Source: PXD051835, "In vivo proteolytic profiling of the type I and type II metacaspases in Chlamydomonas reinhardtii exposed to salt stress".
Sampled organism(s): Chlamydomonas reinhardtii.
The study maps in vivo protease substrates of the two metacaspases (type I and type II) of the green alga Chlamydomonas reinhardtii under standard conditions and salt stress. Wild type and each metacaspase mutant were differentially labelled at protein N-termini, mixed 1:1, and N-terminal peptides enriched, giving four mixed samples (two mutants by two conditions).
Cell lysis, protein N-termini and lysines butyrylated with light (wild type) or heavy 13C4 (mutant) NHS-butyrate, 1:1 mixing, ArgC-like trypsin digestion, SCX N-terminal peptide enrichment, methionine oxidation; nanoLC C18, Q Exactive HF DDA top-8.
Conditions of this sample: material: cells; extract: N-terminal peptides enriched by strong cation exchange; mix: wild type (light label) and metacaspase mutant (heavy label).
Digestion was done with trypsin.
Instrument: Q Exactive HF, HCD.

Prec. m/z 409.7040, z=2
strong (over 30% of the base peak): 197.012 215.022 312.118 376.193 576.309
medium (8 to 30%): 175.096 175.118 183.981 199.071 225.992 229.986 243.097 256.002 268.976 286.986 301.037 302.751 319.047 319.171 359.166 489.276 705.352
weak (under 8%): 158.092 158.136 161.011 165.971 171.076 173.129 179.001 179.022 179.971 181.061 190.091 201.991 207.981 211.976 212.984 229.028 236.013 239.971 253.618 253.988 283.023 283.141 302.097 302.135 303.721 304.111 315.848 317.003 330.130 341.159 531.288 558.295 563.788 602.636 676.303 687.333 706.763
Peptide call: [Acetyl]-AESLGGSR
How sure: 99%
Calculated mass: 817.3930 Da
Precursor mass error: +0.6 ppm
Share of listed intensity explained: 39%
Bond coverage: 6 of 7
Source protein: EML-like second beta-propeller domain-containing protein (CHLRE_06g303400v5, A0A2K3DR49)
Protein positions: 2-9
Species: Chlamydomonas reinhardtii
Peak assignments:
y4	376.193
y6	576.309
b3-H2O	312.118
y5	489.276
b2	243.097
y1	175.118
y7	705.352
y4-NH3	359.166
y3	319.171
b3	330.130
y1-NH3	158.092
a3	302.135
y6-H2O	558.295